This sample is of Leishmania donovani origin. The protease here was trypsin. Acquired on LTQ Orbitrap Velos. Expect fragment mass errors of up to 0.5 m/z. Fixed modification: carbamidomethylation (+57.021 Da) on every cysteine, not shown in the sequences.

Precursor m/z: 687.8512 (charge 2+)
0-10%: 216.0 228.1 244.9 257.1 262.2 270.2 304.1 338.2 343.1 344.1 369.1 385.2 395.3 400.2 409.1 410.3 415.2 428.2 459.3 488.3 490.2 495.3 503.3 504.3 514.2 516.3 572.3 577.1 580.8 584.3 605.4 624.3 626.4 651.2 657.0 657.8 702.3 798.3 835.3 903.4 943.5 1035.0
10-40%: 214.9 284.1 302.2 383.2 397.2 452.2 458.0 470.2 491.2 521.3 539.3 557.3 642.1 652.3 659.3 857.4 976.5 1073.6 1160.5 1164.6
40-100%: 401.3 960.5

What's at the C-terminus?
The residue is arginine (R).

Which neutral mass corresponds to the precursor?
It comes to 1373.688 Da, via (m/z − 1.00728) × 2.

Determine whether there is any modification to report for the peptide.
No modification to report.

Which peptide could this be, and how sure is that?
TISLPSQASADER 99%

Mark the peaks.
| m/z | ion |
|---|---|
| 304.1 | y2 |
| 490.2 | y4 |
| 577.1 | y5 |
| 960.5 | y9 |
| 1073.6 | y10 |
| 1160.5 | y11 |
| 580.8 | y11++ |
| 302.2 | b3 |
| 415.2 | b4 |
| 401.3 | y3-H2O |
| 943.5 | y9-NH3 |
| 284.1 | b3-H2O |
| 397.2 | b4-H2O |
| 857.4 | a9 |

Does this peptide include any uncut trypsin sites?
No missed sites.

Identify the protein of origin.
Uncharacterized protein family (UPF0172), putative (CGC20_1595, A0A3S7WPT3), residues 178 to 190.